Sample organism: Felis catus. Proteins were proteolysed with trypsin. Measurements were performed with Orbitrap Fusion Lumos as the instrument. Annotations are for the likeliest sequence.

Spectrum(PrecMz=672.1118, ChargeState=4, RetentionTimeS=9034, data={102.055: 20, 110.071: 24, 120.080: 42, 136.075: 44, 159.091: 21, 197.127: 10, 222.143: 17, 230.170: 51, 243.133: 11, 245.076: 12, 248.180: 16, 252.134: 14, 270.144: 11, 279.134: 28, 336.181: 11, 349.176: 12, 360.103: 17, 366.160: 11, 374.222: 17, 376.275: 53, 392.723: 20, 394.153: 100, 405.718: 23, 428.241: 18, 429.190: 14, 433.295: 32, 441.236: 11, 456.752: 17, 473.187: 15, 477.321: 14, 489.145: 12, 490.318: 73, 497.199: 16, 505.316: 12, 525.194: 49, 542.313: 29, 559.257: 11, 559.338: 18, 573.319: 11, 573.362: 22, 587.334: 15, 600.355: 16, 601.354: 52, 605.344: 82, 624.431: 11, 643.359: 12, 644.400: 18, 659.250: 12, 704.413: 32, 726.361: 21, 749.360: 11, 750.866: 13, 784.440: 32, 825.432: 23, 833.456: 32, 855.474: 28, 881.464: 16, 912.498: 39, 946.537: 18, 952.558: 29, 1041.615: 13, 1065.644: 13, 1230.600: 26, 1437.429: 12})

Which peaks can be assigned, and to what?
605.344 (y4), 490.318 (y3), 376.275 (y1), 230.170 (intact tag), 912.498 (b8), 833.456 (y6), 784.440 (b6), 433.295 (y2), 704.413 (y5), 542.313 (b4), 855.474 (b7), 102.055 (immonium E), 946.537 (y7), 360.103 (int DED), 374.222 (b2), 473.187 (int DEDI), 587.334 (y4-H2O), 1041.615 (y8-H2O), 489.145 (int EDED)

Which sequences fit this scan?
(+229.16)-GSPAELAGLEDEDIIIEVN(+0.98)GGK(+229.16)
Assignment confidence: 0.99
Could also be: none close

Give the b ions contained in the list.
b2, b4, b6, b7 and b8.

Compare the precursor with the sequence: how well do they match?
Computed m/z 672.1113, giving +0.7 ppm error.

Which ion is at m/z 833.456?
The ion y6 gives the peak at m/z 833.456; it corresponds to the last 6 residues (EVNGGK), charge 1+.